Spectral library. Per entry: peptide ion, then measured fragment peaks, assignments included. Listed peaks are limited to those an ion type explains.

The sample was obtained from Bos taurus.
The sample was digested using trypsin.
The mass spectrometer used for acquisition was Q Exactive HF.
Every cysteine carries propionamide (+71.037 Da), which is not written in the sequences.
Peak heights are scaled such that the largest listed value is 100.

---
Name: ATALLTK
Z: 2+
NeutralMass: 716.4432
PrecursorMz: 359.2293
mz: [86.097, 145.097, 129.102, 147.113, 84.081, 173.092, 545.368, 248.160, 130.086, 155.082, 474.328, 361.243, 74.061, 185.127, 215.140, 646.410, 226.118, 157.134, 230.151]
intensity: [100.00, 71.14, 57.62, 48.41, 44.31, 41.97, 38.38, 26.98, 23.80, 22.23, 21.70, 19.56, 14.51, 14.32, 14.12, 13.20, 11.83, 11.43, 9.59]
label: ["immonium L/I", "a2", "y1-18", "y1", "immonium K-17", "b2", "y5", "y2", "y1-17", "b2-18", "y4", "y3", "immonium T", "int AL", "int LT", "y6", "b3-18", "int AL-28", "y2-18"]
Assignment confidence: confident

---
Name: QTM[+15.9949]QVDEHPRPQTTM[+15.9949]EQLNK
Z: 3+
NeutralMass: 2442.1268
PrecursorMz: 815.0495
mz: [809.376, 809.046, 729.870, 920.436, 261.155, 697.873, 798.400, 969.971, 488.180, 862.926, 888.432, 377.148, 1108.008, 212.102, 587.249, 968.375, 360.122, 230.113, 1033.989, 937.974, 226.119, 1026.942, 962.918, 830.917, 1025.493, 1107.513, 244.129, 374.239, 853.913, 631.338, 502.295, 854.404, 1205.583]
intensity: [100.00, 51.65, 46.96, 38.72, 30.31, 26.03, 23.73, 19.98, 18.84, 15.92, 15.17, 15.08, 14.92, 11.48, 11.24, 10.85, 10.40, 9.99, 9.77, 9.39, 8.36, 8.21, 8.18, 8.10, 7.57, 7.09, 6.64, 6.59, 6.50, 5.99, 5.68, 5.28, 5.27]
label: ["precursor-17^3+", "precursor-18^3+", "y12^2+", "y15^2+", "y2", "y12-64^2+", "y13^2+", "y16^2+", "b4-17", "y14^2+", "y15-64^2+", "b3", "y18^2+ isotope", "b2-18", "b5-17", "b8-17", "b3-17", "b2", "y17^2+", "y16-64^2+", "int PQ", "b17-17^2+", "b16-17^2+", "y14-64^2+", "y17-17^2+", "y18^2+", "y2-17", "y3", "y14-18^2+", "y5", "y4", "y14-17^2+", "y10"]
Assignment confidence: confident

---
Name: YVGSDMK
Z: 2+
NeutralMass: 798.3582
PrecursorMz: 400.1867
mz: [136.076, 235.144, 537.232, 278.152, 129.102, 72.081, 147.113, 84.081, 263.138, 260.087, 636.298, 130.085, 519.222, 242.078]
intensity: [100.00, 78.03, 49.63, 25.07, 21.67, 20.40, 16.99, 16.13, 14.07, 12.25, 10.05, 8.48, 5.82, 3.83]
label: ["immonium Y", "a2", "y5", "y2", "y1-18", "immonium V", "y1", "immonium K-17", "b2", "int GSD", "y6", "y1-17", "y5-18", "int GSD-18"]
Assignment confidence: fairly confident

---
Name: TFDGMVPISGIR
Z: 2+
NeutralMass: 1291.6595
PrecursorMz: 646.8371
mz: [642.392, 221.128, 1044.549, 741.460, 929.519, 249.123, 120.081, 534.199, 364.148, 304.095, 175.118, 421.171, 872.498, 104.053, 432.257, 320.126, 403.160, 625.371, 346.137, 552.211, 263.102, 633.275]
intensity: [100.00, 85.40, 35.55, 27.49, 21.08, 15.76, 10.48, 7.77, 7.72, 6.26, 5.19, 5.08, 5.07, 4.88, 4.46, 4.06, 3.97, 3.78, 3.66, 3.63, 3.34, 3.27]
label: ["y6", "a2", "y10", "y7", "y9", "b2", "immonium F", "b5-18", "b3", "int DGM", "y1", "b4", "y8", "immonium M", "y4", "int FDG", "b4-18", "y6-17", "b3-18", "b5", "int FD", "b6-18"]
Assignment confidence: confident